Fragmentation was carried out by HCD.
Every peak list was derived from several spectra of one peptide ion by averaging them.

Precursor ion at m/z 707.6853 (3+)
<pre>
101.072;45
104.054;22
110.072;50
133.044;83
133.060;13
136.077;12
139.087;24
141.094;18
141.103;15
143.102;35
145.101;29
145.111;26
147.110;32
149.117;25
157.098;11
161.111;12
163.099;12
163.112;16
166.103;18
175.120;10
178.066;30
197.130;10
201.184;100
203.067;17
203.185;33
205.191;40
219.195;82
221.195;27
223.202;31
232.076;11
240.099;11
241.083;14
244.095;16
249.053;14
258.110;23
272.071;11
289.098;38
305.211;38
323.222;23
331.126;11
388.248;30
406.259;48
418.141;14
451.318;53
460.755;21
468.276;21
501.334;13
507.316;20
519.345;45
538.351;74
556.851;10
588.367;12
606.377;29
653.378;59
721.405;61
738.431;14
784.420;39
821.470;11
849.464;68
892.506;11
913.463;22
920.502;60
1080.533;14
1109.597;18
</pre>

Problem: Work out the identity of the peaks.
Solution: y1 451.318, y2 538.351, y3 653.378, y4 784.420, y5 913.463, b1 406.259, b2 519.345, b3 606.377, b4 721.405, b5 849.464, b6 920.502, b7 1080.533, b2-H2O 501.334, b3-H2O 588.367, a5 821.470, a6 892.506, internal-SDQ 331.126, internal-C(cam)QE 418.141, Imm-Q 101.072, Imm-M 104.054, Imm-C(cam) 133.044, whole tag 305.211

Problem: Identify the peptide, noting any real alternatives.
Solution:
1. (itraq8)-TLSDQAC(cam)QEMDSK(itraq8) (very strong, 99%)

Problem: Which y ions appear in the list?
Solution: y1, y2, y3, y4 and y5.

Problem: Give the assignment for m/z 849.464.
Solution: The signal at m/z 849.464 is annotated b5: the first 5 residues (TLSDQ), charge 1+.

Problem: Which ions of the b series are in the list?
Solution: b1, b2, b3, b4, b5, b6 and b7.